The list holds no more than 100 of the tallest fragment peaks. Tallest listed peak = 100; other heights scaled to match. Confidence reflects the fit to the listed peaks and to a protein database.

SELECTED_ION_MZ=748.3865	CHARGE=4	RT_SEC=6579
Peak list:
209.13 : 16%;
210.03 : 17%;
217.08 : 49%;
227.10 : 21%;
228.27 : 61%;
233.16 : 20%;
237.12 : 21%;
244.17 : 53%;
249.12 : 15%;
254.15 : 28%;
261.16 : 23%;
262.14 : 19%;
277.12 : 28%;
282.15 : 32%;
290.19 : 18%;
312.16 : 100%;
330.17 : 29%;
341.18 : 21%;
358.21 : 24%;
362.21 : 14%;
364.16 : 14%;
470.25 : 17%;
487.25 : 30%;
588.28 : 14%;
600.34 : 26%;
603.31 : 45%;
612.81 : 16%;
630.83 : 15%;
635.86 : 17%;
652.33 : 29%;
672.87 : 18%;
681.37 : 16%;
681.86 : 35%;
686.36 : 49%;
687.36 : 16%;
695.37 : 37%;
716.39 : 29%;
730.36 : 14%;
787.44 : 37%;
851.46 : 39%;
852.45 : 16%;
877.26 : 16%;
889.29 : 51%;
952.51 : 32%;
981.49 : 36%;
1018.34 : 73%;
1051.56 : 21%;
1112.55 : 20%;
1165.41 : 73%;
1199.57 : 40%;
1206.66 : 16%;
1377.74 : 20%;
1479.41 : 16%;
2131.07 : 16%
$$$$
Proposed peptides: {"LFGVE(+57.02)LAYLTYDGNPTQVTPEHIIDK": "25%", "(+57.02)-LFGVELAYLTYDGNPTQVTPEHIIDK": "10%", "other": "65%"}
Too few site-determining ions to place the modification firmly.
What each peak is (best match):
- b5, 603.31
- y7, 851.46
- b7, 787.44
- y8, 952.51
- b6, 716.39
- b2, 261.16
- y9, 1051.56
- y12, 1377.74
- a2, 233.16
- y2, 262.14
- a3, 290.19
- y5^3, 209.13
- internal-PEH, 364.16

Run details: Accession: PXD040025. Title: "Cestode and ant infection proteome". This one is from Temnothorax nylanderi. The study asks how the cestode Anomotaenia brevis changes its ant intermediate host Temnothorax nylanderi, which lives longer and changes behaviour and colour when infected. Haemolymph proteomes of infected ants and uninfected ants were compared to find parasite-secreted proteins and shifts in host proteins. Enzymatic digestion was performed using trypsin. Instrument and fragmentation method: Q Exactive HF, HCD.